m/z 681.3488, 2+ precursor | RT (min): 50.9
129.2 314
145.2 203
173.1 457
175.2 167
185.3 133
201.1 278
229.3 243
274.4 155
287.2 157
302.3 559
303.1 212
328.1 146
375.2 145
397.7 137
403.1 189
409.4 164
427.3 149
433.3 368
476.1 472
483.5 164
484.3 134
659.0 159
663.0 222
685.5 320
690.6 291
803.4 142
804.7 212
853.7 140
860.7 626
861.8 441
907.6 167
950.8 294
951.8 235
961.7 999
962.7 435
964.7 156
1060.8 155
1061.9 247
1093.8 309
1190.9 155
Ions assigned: 961.7 y9 | 860.7 y8 | 302.3 b3 | 173.1 b2 | 861.8 y8+i | 962.7 y9+i | 690.6 y6 | 145.2 a2 | 403.1 y3 | 175.2 y1 | 1060.8 y10 | 274.4 y2 | 803.4 y7
Rank 1: TAEVTGLTADEVR
Certainty: secure, 99%
Modified residues: none
Elemental formula: C56H96N16O23
Mass error: -0.3 ppm
Share of listed intensity explained: 45%
Organism: Deinococcus radiodurans

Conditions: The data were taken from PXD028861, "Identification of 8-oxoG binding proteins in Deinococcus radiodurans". Sample from Deinococcus radiodurans R1 = ATCC 13939 = DSM 20539. The sample: strain: R1 (ATCC 13939); material: whole-cell lysate; genotype: wild type; treatment: 8-oxoG-modified RNA bait; medium: TGY; time: harvested at OD600 0.8; extract: RNA affinity pull-down eluate. Enzymatic digestion was performed using trypsin. Fragment ions were generated by HCD. Fragment m/z values are accurate only to about 0.5.